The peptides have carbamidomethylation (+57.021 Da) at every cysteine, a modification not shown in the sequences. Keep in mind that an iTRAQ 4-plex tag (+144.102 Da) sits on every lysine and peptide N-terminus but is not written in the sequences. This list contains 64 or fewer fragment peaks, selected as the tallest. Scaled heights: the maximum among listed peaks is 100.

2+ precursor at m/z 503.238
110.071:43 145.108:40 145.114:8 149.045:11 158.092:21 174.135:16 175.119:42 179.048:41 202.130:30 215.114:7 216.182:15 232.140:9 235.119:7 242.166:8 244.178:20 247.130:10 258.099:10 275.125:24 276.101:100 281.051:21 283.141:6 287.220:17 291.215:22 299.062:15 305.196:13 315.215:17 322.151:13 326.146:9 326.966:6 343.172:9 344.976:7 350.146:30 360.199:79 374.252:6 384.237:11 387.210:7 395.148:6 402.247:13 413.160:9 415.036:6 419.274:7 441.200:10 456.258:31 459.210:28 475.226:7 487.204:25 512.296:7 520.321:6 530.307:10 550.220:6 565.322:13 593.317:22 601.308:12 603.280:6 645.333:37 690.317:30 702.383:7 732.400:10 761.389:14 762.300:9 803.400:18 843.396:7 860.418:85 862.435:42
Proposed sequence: VPDHHPC 99%
Elemental formula: C40[13C]3H64N13[15N]O12S
Calculated monoisotopic mass: 1004.4620 Da
Protein: T-complex protein 1 subunit beta (Cct2, P80314)
Protein's organism: Mus musculus
Neutral mass: 1004.461 Da
Stretches of unproven order: P2-D3
Fragment annotation: H immonium 110.071, cleaved tag 145.108, y1 179.048, a1 216.182, b1 244.178, y2 276.101, PDH internal 350.146, y3-H2O 395.148, y3 413.160, b3 456.258, PDHH internal 487.204, y4 550.220, a4 565.322, b4 593.317, y6 762.300

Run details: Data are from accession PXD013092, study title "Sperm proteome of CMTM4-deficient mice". The origin of the sample is Mus musculus. Pooled sperm proteins reduced with DTT, alkylated with iodoacetamide, trypsin digested overnight, iTRAQ labelled; analysed on a Q Exactive. Cleaved with trypsin. Acquired on Q Exactive.